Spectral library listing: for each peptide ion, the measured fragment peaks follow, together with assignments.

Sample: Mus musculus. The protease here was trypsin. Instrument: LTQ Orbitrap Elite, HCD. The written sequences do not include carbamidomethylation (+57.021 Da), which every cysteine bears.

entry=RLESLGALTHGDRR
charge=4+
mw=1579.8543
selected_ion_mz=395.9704
	120.081 = 0.12
	129.102 = 0.50
	130.087 = 0.08
	136.076 = 0.27
	145.097 = 0.08
	147.113 = 0.15
	155.118 = 0.05
	157.134 = 0.06
	173.092 = 0.07
	173.129 = 0.06
	175.119 = 0.37 <y1>
	178.287 = 0.05
	185.092 = 0.05
	185.129 = 0.05
	193.132 = 0.06
	199.108 = 0.05
	215.139 = 0.05
	233.127 = 0.11
	243.142 = 0.05
	246.157 = 0.04
	248.161 = 0.12
	249.098 = 0.04
	249.160 = 0.06
	251.151 = 0.07
	254.151 = 0.05
	270.193 = 0.07 <b2>
	272.172 = 0.09
	275.208 = 0.05
	288.203 = 0.08
	312.155 = 0.05 <y5-NH3 2+>
	319.198 = 0.18
	320.668 = 0.09 <y5 2+>
	323.188 = 0.05
	325.188 = 0.04
	331.220 = 0.17 <y2>
	334.192 = 0.04
	334.531 = 0.05
	347.201 = 0.06
	355.713 = 0.10
	363.940 = 0.14
	364.191 = 0.09
	365.222 = 0.06
	371.191 = 0.25 <y6 2+>
	375.199 = 0.05
	380.193 = 0.07
	380.700 = 0.09
	384.892 = 0.09
	385.256 = 0.15
	390.567 = 0.14
	399.235 = 0.17 <b3>
	424.262 = 0.05
	427.733 = 0.25 <y7 2+>
	430.272 = 0.04
	432.281 = 0.22
	442.266 = 0.13
	446.563 = 0.06
	449.198 = 0.08
	454.735 = 0.09 <y8-NH3 2+>
	455.244 = 0.05
	456.251 = 0.16
	457.779 = 0.07
	458.273 = 0.16 <a4>
	463.250 = 0.15 <y8 2+>
	467.240 = 0.06
	468.257 = 0.23 <b4-H2O>
	470.248 = 0.06
	473.281 = 0.14
	482.758 = 0.09 <y9-H2O 2+>
	483.010 = 0.04
	483.253 = 0.14 <y9-NH3 2+>
	486.266 = 0.69 <b4>
	491.762 = 1.00 <y9 2+>
	501.294 = 0.07
	503.319 = 0.20
	506.239 = 0.06
	513.303 = 0.20
	523.261 = 0.05
	528.269 = 0.06
	535.778 = 0.08
	548.304 = 0.04 <y10 2+>
	556.330 = 0.05
	571.357 = 0.07 <a5>
	582.851 = 0.04
	584.337 = 0.14
	599.348 = 0.04 <b5>
	604.366 = 0.14
	613.824 = 0.11
	651.320 = 0.05
	652.305 = 0.10
	656.367 = 0.12 <b6>
	657.385 = 0.08
	667.376 = 0.07
	678.343 = 0.08
	687.313 = 0.04
	727.402 = 0.05
	728.419 = 0.05
	738.415 = 0.04
	747.385 = 0.05
	780.364 = 0.10
	799.466 = 0.05
ID confidence: very high

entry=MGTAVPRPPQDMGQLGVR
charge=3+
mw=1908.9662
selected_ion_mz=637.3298
	120.080 = 0.05
	129.102 = 0.20
	130.086 = 0.05
	136.075 = 0.02
	147.112 = 0.10
	155.080 = 0.03
	159.091 = 0.06
	173.128 = 0.02
	175.118 = 0.09 <y1>
	178.285 = 0.21
	184.071 = 0.06
	185.055 = 0.04
	185.164 = 0.08
	186.123 = 0.10
	187.107 = 0.02
	189.068 = 0.07 <b2>
	199.179 = 0.02
	202.081 = 0.10
	204.114 = 0.04
	204.133 = 0.48
	212.102 = 0.08
	213.049 = 0.03
	213.158 = 0.03
	213.653 = 0.02
	217.082 = 0.03
	226.117 = 0.03
	230.076 = 0.28
	243.143 = 0.03
	254.160 = 0.07
	259.092 = 0.04
	272.106 = 0.05 <b3-H2O>
	290.116 = 0.04 <b3>
	315.147 = 0.06
	317.217 = 0.18
	325.064 = 0.03
	341.109 = 0.03
	342.094 = 0.06
	343.143 = 0.07 <b4-H2O>
	356.230 = 0.03
	359.119 = 0.15
	361.155 = 0.03 <b4>
	374.121 = 0.03
	430.301 = 0.12
	432.232 = 0.04
	442.213 = 0.02 <b5-H2O>
	448.781 = 0.04
	469.313 = 0.06
	470.156 = 0.03
	471.136 = 0.04
	488.164 = 0.10
	513.304 = 0.07
	522.307 = 0.08
	558.399 = 0.04
	579.821 = 0.14
	580.316 = 0.07
	582.395 = 0.03
	599.306 = 0.07 <y11 2+>
	601.243 = 0.03
	602.254 = 0.02
	610.816 = 0.03
	619.824 = 0.05
	620.314 = 0.03
	627.832 = 0.04
	628.332 = 0.21
	630.365 = 0.03
	631.670 = 0.04
	645.335 = 0.03
	672.443 = 0.14
	673.438 = 0.04
	691.353 = 0.07 <internal PRPPQD>
	717.370 = 0.03 <y13-NH3 2+>
	723.377 = 0.02
	725.883 = 1.00 <y13 2+>
	727.400 = 0.04
	738.870 = 0.03
	760.414 = 0.10 <y7>
	775.419 = 0.22 <y14 2+>
	785.526 = 0.18
	789.386 = 0.04
	810.937 = 0.19 <y15 2+>
	840.483 = 0.03
	847.931 = 0.03
	848.442 = 0.15
	849.432 = 0.04
	861.458 = 0.08 <y16 2+>
	862.475 = 0.03
	875.456 = 0.03
	880.965 = 0.07 <y17-H2O 2+>
	889.971 = 0.18 <y17 2+>
	914.569 = 0.18
	938.457 = 0.06
	956.472 = 0.10
	1014.495 = 0.03
	1043.610 = 0.11
	1052.524 = 0.03
	1069.551 = 0.09
	1127.546 = 0.03
	1168.593 = 0.03
	1197.611 = 0.09 <y11>
	1791.817 = 0.03
ID confidence: very high

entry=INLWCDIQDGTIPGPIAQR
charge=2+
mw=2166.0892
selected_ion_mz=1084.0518
	120.081 = 0.08
	129.066 = 0.04
	129.102 = 0.25
	130.087 = 0.03
	132.716 = 0.02
	136.075 = 0.14
	141.103 = 0.03
	152.034 = 0.06
	159.091 = 0.07 <Imm-W>
	169.060 = 0.06
	169.097 = 0.06
	173.128 = 0.06
	175.119 = 0.11 <y1>
	178.276 = 0.10
	178.296 = 0.13
	183.111 = 0.03
	183.149 = 0.13 <internal IP-CO>
	186.087 = 0.07
	191.946 = 0.02
	197.130 = 0.03
	201.123 = 0.06
	211.143 = 0.04 <internal IP>
	216.097 = 0.04
	226.119 = 0.09
	226.154 = 0.04
	228.134 = 0.19 <b2>
	230.150 = 0.03
	240.134 = 0.04
	276.064 = 0.03 <internal CD>
	283.145 = 0.04
	296.197 = 0.03
	300.165 = 0.04
	303.180 = 0.04 <y2>
	315.309 = 0.03
	338.811 = 0.03
	340.189 = 0.06
	341.219 = 0.13 <b3>
	374.215 = 0.06 <y3>
	389.150 = 0.05 <internal CDI>
	401.217 = 0.04
	418.131 = 0.03
	462.148 = 0.05 <internal WCD>
	468.238 = 0.04
	527.296 = 0.06 <b4>
	575.230 = 0.04 <internal LWCD>
	584.356 = 0.05 <y5>
	605.305 = 0.06
	624.329 = 0.04
	647.342 = 0.04
	703.378 = 0.08
	721.395 = 0.03 <y7-NH3>
	738.427 = 1.00 <y7>
	748.372 = 0.04
	802.360 = 0.07 <b6>
	847.456 = 0.07
	851.519 = 0.06 <y8>
	873.437 = 0.04
	915.446 = 0.06 <b7>
	916.434 = 0.04
	938.484 = 0.09
	942.489 = 0.04
	995.536 = 0.06
	1009.578 = 0.15 <y10>
	1010.565 = 0.05
	1043.565 = 0.05
	1060.580 = 0.04
	1077.535 = 0.04
	1091.556 = 0.05
	1105.564 = 0.05
	1124.602 = 0.12 <y11>
	1235.639 = 0.06 <y12-NH3>
	1252.664 = 0.19 <y12>
	1282.614 = 0.05
	1298.609 = 0.04 <b11-H2O>
	1365.750 = 0.08 <y13>
	1480.770 = 0.07 <y14>
	1640.823 = 0.12 <y15>
	1641.786 = 0.05
ID confidence: very high

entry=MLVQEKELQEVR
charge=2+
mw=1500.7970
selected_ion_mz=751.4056
	129.092 = 0.06
	129.102 = 0.91
	135.299 = 0.03
	136.076 = 0.11
	143.082 = 0.03
	158.092 = 0.07 <y1-NH3>
	167.878 = 0.04
	167.894 = 0.03
	171.113 = 0.04
	172.115 = 0.09
	175.119 = 0.44 <y1>
	178.272 = 0.08
	178.291 = 0.23
	185.164 = 0.09 <internal LV-CO>
	197.165 = 0.11
	197.823 = 0.04
	213.160 = 0.07 <internal LV>
	217.137 = 1.00 <a2>
	224.176 = 0.12
	228.134 = 0.13 <internal VQ>
	240.133 = 0.05
	242.187 = 0.09
	245.132 = 0.95 <b2>
	247.145 = 0.08
	258.108 = 0.10 <internal QE>
	274.188 = 0.42 <y2>
	300.157 = 0.07
	304.162 = 0.21
	316.275 = 0.04
	319.173 = 0.10
	344.201 = 0.21 <b3>
	357.179 = 0.11 <internal VQE>
	358.151 = 0.09
	358.265 = 0.04
	365.124 = 0.04
	387.242 = 0.05
	403.229 = 0.09 <y3>
	405.253 = 0.05
	472.257 = 0.07 <b4>
	531.291 = 0.19 <y4>
	561.805 = 0.07
	570.807 = 0.29 <y9-H2O 2+>
	571.303 = 0.32 <y9-NH3 2+>
	579.810 = 0.14 <y9 2+>
	601.299 = 0.05 <b5>
	612.316 = 0.05
	620.849 = 0.06
	629.346 = 0.39 <y10 2+>
	644.377 = 0.30 <y5>
	645.370 = 0.06
	685.889 = 0.10 <y11 2+>
	686.388 = 0.11 <y11 2+ isotope>
	691.371 = 0.05
	693.293 = 0.05
	709.355 = 0.25
	722.860 = 0.07
	742.395 = 0.09 <p-H2O 2+>
	742.896 = 0.09 <p-NH3 2+>
	756.409 = 0.05
	773.418 = 0.51 <y6>
	796.402 = 0.05
	824.385 = 0.07
	858.438 = 0.07 <b7>
	876.421 = 0.06
	901.515 = 0.68 <y7>
	911.438 = 0.06
	911.932 = 0.11
	912.438 = 0.15
	918.445 = 0.08
	925.428 = 0.24
	947.452 = 0.12
	948.478 = 0.06
	984.525 = 0.06
	989.474 = 0.06
	990.501 = 0.08
	1012.551 = 0.09 <y8-H2O>
	1030.558 = 0.70 <y8>
	1040.469 = 0.10
	1097.481 = 0.31
	1141.595 = 0.25 <y9-NH3>
	1158.617 = 0.66 <y9>
	1257.688 = 0.33 <y10>
	1260.547 = 0.66
	1373.626 = 0.26
ID confidence: very high

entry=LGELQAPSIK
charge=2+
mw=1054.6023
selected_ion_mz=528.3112
	120.081 = 0.35
	126.055 = 0.08
	129.102 = 1.00 <y1-H2O>
	130.086 = 0.17 <y1-NH3>
	133.043 = 0.08
	136.076 = 0.38
	143.118 = 0.12 <a2>
	147.113 = 0.35 <y1>
	157.134 = 0.10
	159.113 = 0.09
	171.113 = 0.32 <b2>
	173.129 = 0.10
	175.119 = 0.20
	178.292 = 0.19
	185.165 = 0.15
	187.071 = 0.13
	195.112 = 0.07
	197.128 = 0.10
	199.180 = 0.08
	201.123 = 0.09
	213.160 = 0.12
	215.139 = 0.10
	217.137 = 0.09
	233.164 = 0.14
	242.150 = 0.11
	242.186 = 0.15 <y2-H2O>
	243.134 = 0.07
	244.130 = 0.07
	244.167 = 0.07
	245.130 = 0.06
	260.198 = 0.09 <y2>
	272.163 = 0.10 <a3>
	275.172 = 0.07
	275.208 = 0.27
	278.114 = 0.06
	286.141 = 0.10
	300.156 = 0.40 <b3>
	347.233 = 0.11
	353.184 = 0.07
	356.243 = 0.13
	365.199 = 0.12
	374.206 = 0.35
	376.150 = 0.10
	385.207 = 0.08
	399.227 = 0.07
	414.231 = 0.09
	422.732 = 0.78
	426.266 = 0.08 <y4-H2O>
	429.245 = 0.09
	444.282 = 0.50 <y4>
	470.295 = 0.07
	473.203 = 0.20
	500.280 = 0.11
	504.264 = 0.10
	513.304 = 0.08 <a5>
	515.319 = 0.41 <y5>
	521.645 = 0.09
	521.975 = 0.07
	539.276 = 0.08
	539.792 = 0.08
	541.297 = 0.10 <b5>
	542.324 = 0.09
	568.306 = 0.09
	570.256 = 0.27
	573.292 = 0.07
	573.627 = 0.08
	576.819 = 0.09
	582.621 = 0.09
	582.956 = 0.12
	583.288 = 0.07
	601.306 = 0.14
	619.312 = 0.10
	625.367 = 0.09 <y6-H2O>
	626.377 = 0.37
	631.340 = 0.11
	632.335 = 0.13
	638.348 = 0.08
	643.378 = 0.34 <y6>
	650.350 = 0.46
	654.377 = 0.07
	661.333 = 0.08
	679.366 = 0.11
	698.353 = 0.12
	711.478 = 0.07
	718.362 = 0.07
	721.465 = 0.07
	729.391 = 0.11
	739.470 = 0.33
	744.404 = 0.07
	747.404 = 0.71
	756.460 = 0.30 <y7>
	769.390 = 0.08
	778.406 = 0.08 <b8-H2O>
	810.380 = 0.08
	843.467 = 0.22
	844.458 = 0.77
	856.425 = 0.09
	885.503 = 0.15 <y8>
	942.523 = 0.46 <y9>
	958.513 = 0.07
ID confidence: high

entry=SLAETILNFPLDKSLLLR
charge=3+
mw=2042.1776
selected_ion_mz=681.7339
	120.081 = 0.36 <Imm-F>
	129.102 = 0.37
	136.076 = 0.18
	143.118 = 0.08
	147.113 = 0.08
	157.133 = 0.06 <internal LA-CO>
	159.077 = 0.06
	159.092 = 0.10
	173.092 = 0.08 <internal AE-CO>
	173.129 = 1.00 <a2>
	175.119 = 0.15 <y1>
	178.278 = 0.26
	178.298 = 0.16
	183.149 = 0.07 <internal PL-CO>
	185.129 = 0.05 <internal LA>
	185.165 = 0.10
	187.072 = 0.05
	187.143 = 0.08 <internal TI-CO>
	197.128 = 0.07 <internal TI-H2O>
	199.181 = 0.07 <internal IL-CO>
	201.087 = 0.11 <internal AE>
	201.124 = 0.52 <b2>
	211.144 = 0.08 <internal PL>
	213.160 = 0.06
	215.140 = 0.12 <internal TI>
	219.150 = 0.08
	227.176 = 0.06 <internal IL>
	228.135 = 0.11 <internal LN>
	233.165 = 0.12
	243.134 = 0.10
	261.159 = 0.07
	272.162 = 0.14 <b3>
	284.124 = 0.06 <internal AET-H2O>
	302.135 = 0.06 <internal AET>
	333.194 = 0.08
	397.208 = 0.09
	496.293 = 0.22
	504.280 = 0.07
	527.835 = 0.15 <y9 2+>
	545.827 = 0.08
	559.314 = 0.10
	597.328 = 0.06 <b6-H2O>
	601.377 = 0.09
	609.324 = 0.06
	610.839 = 0.12
	611.341 = 0.15
	624.837 = 0.25
	625.338 = 0.25
	651.347 = 0.12
	658.392 = 0.20 <y11 2+>
	664.318 = 0.09
	667.383 = 0.26
	667.882 = 0.32
	672.864 = 0.08
	686.356 = 0.06
	712.398 = 0.05
	714.933 = 0.30 <y12 2+>
	729.516 = 0.06
	733.842 = 0.06
	735.368 = 0.07
	737.416 = 0.06
	737.911 = 0.07
	755.891 = 0.06
	757.742 = 0.05
	764.425 = 0.11
	771.471 = 0.18 <y13 2+>
	777.141 = 0.10
	781.445 = 0.06
	789.393 = 0.06
	797.425 = 0.10
	799.906 = 0.06
	800.819 = 0.05
	807.946 = 0.08
	808.436 = 0.09
	812.426 = 0.09
	821.999 = 0.31 <y14 2+>
	848.435 = 0.05
	850.454 = 0.05
	855.426 = 0.05
	868.980 = 0.08
	878.016 = 0.06
	886.521 = 0.25 <y15 2+>
	892.486 = 0.07
	893.482 = 0.07
	894.464 = 0.09
	913.021 = 0.06
	913.527 = 0.11 <y16-NH3 2+>
	915.458 = 0.08
	922.038 = 0.62 <y16 2+>
	925.497 = 0.06
	929.984 = 0.06
	964.511 = 0.07
	965.493 = 0.07
	989.488 = 0.05
	1006.532 = 0.07
	1027.538 = 0.10
	1054.662 = 0.40 <y9>
	1201.726 = 0.10 <y10>
	1315.772 = 0.10 <y11>
	1428.856 = 0.06 <y12>
ID confidence: very high